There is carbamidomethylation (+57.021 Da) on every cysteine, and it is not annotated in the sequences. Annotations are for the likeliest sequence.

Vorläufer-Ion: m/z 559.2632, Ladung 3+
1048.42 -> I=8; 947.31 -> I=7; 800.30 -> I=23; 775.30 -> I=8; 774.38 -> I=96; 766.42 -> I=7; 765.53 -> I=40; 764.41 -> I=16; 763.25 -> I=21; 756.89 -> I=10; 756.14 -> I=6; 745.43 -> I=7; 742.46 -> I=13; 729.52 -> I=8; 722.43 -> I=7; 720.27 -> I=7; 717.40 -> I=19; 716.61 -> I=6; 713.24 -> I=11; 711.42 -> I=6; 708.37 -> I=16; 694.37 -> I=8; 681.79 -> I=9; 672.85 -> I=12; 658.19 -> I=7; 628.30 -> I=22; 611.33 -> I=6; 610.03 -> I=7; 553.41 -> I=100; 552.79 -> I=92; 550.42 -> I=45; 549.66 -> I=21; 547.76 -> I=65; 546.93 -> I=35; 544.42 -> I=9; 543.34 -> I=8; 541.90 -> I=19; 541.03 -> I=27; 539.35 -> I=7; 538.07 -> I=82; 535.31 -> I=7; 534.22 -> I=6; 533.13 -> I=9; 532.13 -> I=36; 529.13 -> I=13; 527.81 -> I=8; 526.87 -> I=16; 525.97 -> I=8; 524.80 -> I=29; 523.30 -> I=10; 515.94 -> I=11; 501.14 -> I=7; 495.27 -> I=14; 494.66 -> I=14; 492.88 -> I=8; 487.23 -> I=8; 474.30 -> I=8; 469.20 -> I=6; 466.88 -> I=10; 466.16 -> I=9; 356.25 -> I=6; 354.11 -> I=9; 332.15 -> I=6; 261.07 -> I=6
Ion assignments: 261.07: y2+; 332.15: y3+; 354.11: b4-NH3+; 356.25: b8-H2O++; 469.20: y4+; 474.30: y8++; 524.80: y9++; 529.13: b6+; 553.41: p-H2O+++; 610.03: y11++; 611.33: b7-NH3+; 628.30: b7+; 672.85: b13++ or y13-H2O++; 681.79: y13++; 708.37: b14++ or y14-H2O++; 711.42: b8-H2O+; 713.24: y6+; 717.40: y14++; 729.52: b8+; 765.53: b15++; 774.38: y15++; 800.30: y7+; 947.31: y8+; 1048.42: y9+
Best match: KNAGSAVTM[+15.9949]SDEHANK
Reliability: 99%
Mods: oxidation on M9; Share of listed intensity explained: 40%; Precursor neutral mass: 1674.768 Da

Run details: Conditions of this sample: run type: standard; material: synthetic tryptic peptide pool. Tandem mass spectra were obtained on Orbitrap Fusion ETD by means of CID fragmentation. Expect fragment mass errors of up to 0.5 m/z. Material: synthetic peptides.